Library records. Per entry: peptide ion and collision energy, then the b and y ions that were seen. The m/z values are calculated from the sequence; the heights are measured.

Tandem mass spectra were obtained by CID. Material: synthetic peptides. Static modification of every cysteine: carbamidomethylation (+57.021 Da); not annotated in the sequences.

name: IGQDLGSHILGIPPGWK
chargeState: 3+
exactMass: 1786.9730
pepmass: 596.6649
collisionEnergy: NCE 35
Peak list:
#1 [1261.705, 1] [y12]
#2 [1204.684, 4] [y11]
#3 [1204.668, 4] [b12]
#4 [1117.652, 1] [y10]
#5 [1091.584, 16] [b11]
#6 [1034.563, 4] [b10]
#7 [980.593, 2] [y9]
#8 [921.479, 15] [b9]
#9 [867.509, 20] [y8]
#10 [837.952, 87] [y16 2+]
#11 [821.441, 2] [b16 2+]
#12 [809.441, 40] [y15 2+]
#13 [808.395, 12] [b8]
#14 [754.425, 69] [y7]
#15 [745.412, 40] [y14 2+]
#16 [728.401, 1] [b15 2+]
#17 [697.403, 9] [y6]
#18 [687.898, 13] [y13 2+]
#19 [671.336, 3] [b7]
#20 [651.364, 3] [b13 2+]
#21 [631.356, 45] [y12 2+]
#22 [602.846, 3] [y11 2+]
#23 [602.838, 3] [b12 2+]
#24 [584.319, 100] [y5]
#25 [584.304, 100] [b6]
#26 [559.329, 9] [y10 2+]
#27 [546.296, 39] [b11 2+]
#28 [527.282, 10] [b5]
#29 [517.785, 45] [b10 2+]
#30 [490.800, 4] [y9 2+]
#31 [487.266, 4] [y4]
#32 [461.243, 24] [b9 2+]
#33 [434.258, 2] [y8 2+]
#34 [414.198, 11] [b4]
#35 [404.701, 7] [b8 2+]
#36 [390.214, 2] [y3]
#37 [377.716, 1] [y7 2+]
#38 [349.205, 2] [y6 2+]
#39 [333.192, 1] [y2]
#40 [299.171, 6] [b3]
#41 [292.663, 19] [y5 2+]
#42 [244.137, 2] [y4 2+]
#43 [171.113, 3] [b2]

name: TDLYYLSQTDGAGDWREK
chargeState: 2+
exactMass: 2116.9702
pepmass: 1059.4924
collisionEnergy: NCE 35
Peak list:
#1 [1971.872, 2] [b17]
#2 [1842.829, 2] [b16]
#3 [1788.819, 5] [y15]
#4 [1686.728, 2] [b15]
#5 [1625.755, 4] [y14]
#6 [1500.649, 14] [b14]
#7 [1462.692, 17] [y13]
#8 [1385.622, 1] [b13]
#9 [1349.608, 23] [y12]
#10 [1328.600, 4] [b12]
#11 [1262.576, 3] [y11]
#12 [1257.563, 1] [b11]
#13 [1200.542, 31] [b10]
#14 [1134.517, 10] [y10]
#15 [1085.515, 1] [b9]
#16 [1033.470, 38] [y9]
#17 [1008.969, 25] [y17 2+]
#18 [986.440, 12] [b17 2+]
#19 [984.467, 100] [b8]
#20 [951.455, 32] [y16 2+]
#21 [918.443, 87] [y8]
#22 [894.913, 21] [y15 2+]
#23 [861.421, 6] [y7]
#24 [856.409, 9] [b7]
#25 [813.381, 32] [y14 2+]
#26 [790.384, 21] [y6]
#27 [769.377, 24] [b6]
#28 [733.363, 4] [y5]
#29 [675.308, 5] [y12 2+]
#30 [656.293, 8] [b5]
#31 [618.336, 81] [y4]
#32 [567.762, 3] [y10 2+]
#33 [517.239, 8] [y9 2+]
#34 [493.229, 11] [b4]
#35 [432.257, 11] [y3]

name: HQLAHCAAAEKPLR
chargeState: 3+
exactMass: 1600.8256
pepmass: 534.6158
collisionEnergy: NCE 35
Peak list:
#1 [1223.631, 1] [y11]
#2 [1152.594, 1] [y10]
#3 [1089.489, 2] [b10]
#4 [1015.535, 3] [y9]
#5 [960.447, 1] [b9]
#6 [889.410, 2] [b8]
#7 [855.505, 9] [y8]
#8 [818.373, 2] [b7]
#9 [784.468, 16] [y7]
#10 [747.336, 1] [b6]
#11 [732.891, 44] [y13 2+]
#12 [714.364, 10] [b13 2+]
#13 [713.430, 14] [y6]
#14 [668.861, 100] [y12 2+]
#15 [657.822, 2] [b12 2+]
#16 [642.393, 16] [y5]
#17 [612.319, 22] [y11 2+]
#18 [609.296, 5] [b11 2+]
#19 [587.305, 8] [b5]
#20 [576.801, 7] [y10 2+]
#21 [545.248, 7] [b10 2+]
#22 [513.351, 20] [y4]
#23 [508.271, 23] [y9 2+]
#24 [480.727, 16] [b9 2+]
#25 [450.246, 7] [b4]
#26 [445.208, 24] [b8 2+]
#27 [428.256, 5] [y8 2+]
#28 [409.690, 15] [b7 2+]
#29 [392.737, 5] [y7 2+]
#30 [385.256, 15] [y3]
#31 [379.209, 3] [b3]
#32 [374.171, 11] [b6 2+]
#33 [357.219, 5] [y6 2+]
#34 [321.700, 1] [y5 2+]
#35 [294.156, 3] [b5 2+]
#36 [288.203, 1] [y2]
#37 [266.125, 11] [b2]
#38 [257.179, 2] [y4 2+]
#39 [193.132, 1] [y3 2+]
#40 [190.108, 1] [b3 2+]
#41 [175.119, 4] [y1]

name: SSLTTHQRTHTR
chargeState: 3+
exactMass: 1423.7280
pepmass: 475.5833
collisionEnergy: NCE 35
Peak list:
#1 [798.433, 1] [y6]
#2 [669.355, 9] [y11 2+]
#3 [627.310, 6] [b6]
#4 [625.839, 87] [y10 2+]
#5 [625.815, 87] [b11 2+]
#6 [575.292, 8] [b10 2+]
#7 [569.297, 100] [y9 2+]
#8 [518.773, 28] [y8 2+]
#9 [506.762, 5] [b9 2+]
#10 [490.251, 5] [b5]
#11 [413.226, 11] [y3]
#12 [399.720, 5] [y6 2+]
#13 [389.203, 6] [b4]
#14 [378.188, 5] [b7 2+]
#15 [276.167, 6] [y2]
#16 [257.640, 2] [y4 2+]
#17 [175.119, 11] [y1]
#18 [175.071, 11] [b2]

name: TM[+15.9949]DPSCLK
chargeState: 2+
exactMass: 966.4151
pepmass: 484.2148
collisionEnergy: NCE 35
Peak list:
#1 [866.375, 3] [y7]
#2 [821.317, 6] [b7]
#3 [719.339, 100] [y6]
#4 [708.233, 4] [b6]
#5 [604.312, 71] [y5]
#6 [548.202, 1] [b5]
#7 [507.260, 3] [y4]
#8 [461.170, 3] [b4]
#9 [433.691, 12] [y7 2+]
#10 [420.228, 3] [y3]
#11 [364.117, 28] [b3]
#12 [360.173, 1] [y6 2+]
#13 [260.197, 3] [y2]
#14 [254.133, 1] [y4 2+]
#15 [249.090, 24] [b2]
#16 [147.113, 2] [y1]

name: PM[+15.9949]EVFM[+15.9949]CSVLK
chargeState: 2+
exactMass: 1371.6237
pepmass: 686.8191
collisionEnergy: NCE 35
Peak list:
#1 [1275.578, 5] [y10]
#2 [1226.525, 13] [b10]
#3 [1128.543, 74] [y9]
#4 [1113.441, 18] [b9]
#5 [1014.373, 5] [b8]
#6 [999.500, 40] [y8]
#7 [927.341, 5] [b7]
#8 [900.432, 100] [y7]
#9 [767.310, 7] [b6]
#10 [753.363, 28] [y6]
#11 [638.293, 29] [y10 2+]
#12 [620.275, 13] [b5]
#13 [606.328, 27] [y5]
#14 [500.254, 1] [y8 2+]
#15 [473.206, 34] [b4]
#16 [450.720, 2] [y7 2+]
#17 [446.297, 11] [y4]
#18 [377.185, 1] [y6 2+]
#19 [374.138, 23] [b3]
#20 [359.265, 5] [y3]
#21 [260.197, 11] [y2]
#22 [245.095, 27] [b2]

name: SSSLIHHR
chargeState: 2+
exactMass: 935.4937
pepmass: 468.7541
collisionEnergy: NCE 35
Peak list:
#1 [849.469, 2] [y7]
#2 [762.437, 34] [y6]
#3 [762.389, 34] [b7]
#4 [675.405, 15] [y5]
#5 [625.330, 25] [b6]
#6 [562.321, 52] [y4]
#7 [488.271, 9] [b5]
#8 [449.237, 100] [y3]
#9 [425.238, 20] [y7 2+]
#10 [381.722, 66] [y6 2+]
#11 [381.698, 66] [b7 2+]
#12 [375.187, 19] [b4]
#13 [338.206, 16] [y5 2+]
#14 [313.169, 6] [b6 2+]
#15 [312.178, 52] [y2]
#16 [281.664, 7] [y4 2+]
#17 [262.103, 7] [b3]
#18 [175.119, 22] [y1]
#19 [175.071, 22] [b2]

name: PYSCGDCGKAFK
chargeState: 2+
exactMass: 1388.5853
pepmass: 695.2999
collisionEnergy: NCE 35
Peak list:
#1 [1292.540, 5] [y11]
#2 [1243.487, 25] [b11]
#3 [1129.476, 75] [y10]
#4 [1096.419, 33] [b10]
#5 [1042.444, 37] [y9]
#6 [1025.381, 38] [b9]
#7 [897.287, 12] [b8]
#8 [882.414, 49] [y8]
#9 [840.265, 18] [b7]
#10 [825.392, 12] [y7]
#11 [710.365, 60] [y6]
#12 [680.234, 100] [b6]
#13 [646.774, 78] [y11 2+]
#14 [622.247, 46] [b11 2+]
#15 [565.242, 92] [y10 2+]
#16 [565.208, 92] [b5]
#17 [550.335, 13] [y5]
#18 [548.713, 29] [b10 2+]
#19 [521.726, 13] [y9 2+]
#20 [513.194, 5] [b9 2+]
#21 [508.186, 10] [b4]
#22 [493.313, 38] [y4]
#23 [441.711, 4] [y8 2+]
#24 [365.218, 26] [y3]
#25 [355.686, 5] [y6 2+]
#26 [348.155, 16] [b3]
#27 [294.181, 24] [y2]
#28 [261.123, 12] [b2]

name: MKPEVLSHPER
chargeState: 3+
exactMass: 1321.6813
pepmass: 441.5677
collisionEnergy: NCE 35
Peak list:
#1 [1063.553, 1] [y9]
#2 [1019.534, 1] [b9]
#3 [966.500, 1] [y8]
#4 [922.482, 1] [b8]
#5 [837.458, 1] [y7]
#6 [785.423, 1] [b7]
#7 [738.389, 1] [y6]
#8 [698.391, 1] [b6]
#9 [625.305, 2] [y5]
#10 [596.328, 2] [y10 2+]
#11 [585.307, 1] [b5]
#12 [574.792, 1] [b10 2+]
#13 [538.273, 1] [y4]
#14 [532.280, 100] [y9 2+]
#15 [510.271, 1] [b9 2+]
#16 [486.238, 1] [b4]
#17 [483.754, 1] [y8 2+]
#18 [461.744, 1] [b8 2+]
#19 [419.233, 2] [y7 2+]
#20 [401.214, 3] [y3]
#21 [393.215, 1] [b7 2+]
#22 [369.698, 1] [y6 2+]
#23 [357.195, 1] [b3]
#24 [349.699, 1] [b6 2+]
#25 [313.156, 1] [y5 2+]
#26 [304.162, 1] [y2]
#27 [293.157, 1] [b5 2+]
#28 [269.640, 1] [y4 2+]
#29 [260.143, 6] [b2]
#30 [201.111, 1] [y3 2+]
#31 [179.101, 1] [b3 2+]
#32 [175.119, 1] [y1]

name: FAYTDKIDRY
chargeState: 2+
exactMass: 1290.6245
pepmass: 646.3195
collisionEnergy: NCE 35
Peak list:
#1 [1144.563, 2] [y9]
#2 [1110.558, 1] [b9]
#3 [1073.526, 22] [y8]
#4 [954.457, 17] [b8]
#5 [910.463, 44] [y7]
#6 [839.430, 7] [b7]
#7 [809.415, 33] [y6]
#8 [726.346, 3] [b6]
#9 [694.388, 43] [y5]
#10 [598.251, 10] [b5]
#11 [572.785, 33] [y9 2+]
#12 [566.293, 32] [y4]
#13 [555.783, 34] [b9 2+]
#14 [537.267, 100] [y8 2+]
#15 [483.224, 5] [b4]
#16 [455.735, 18] [y7 2+]
#17 [453.209, 16] [y3]
#18 [420.219, 1] [b7 2+]
#19 [405.211, 3] [y6 2+]
#20 [382.176, 6] [b3]
#21 [347.698, 2] [y5 2+]
#22 [338.182, 26] [y2]
#23 [219.113, 8] [b2]
#24 [182.081, 1] [y1]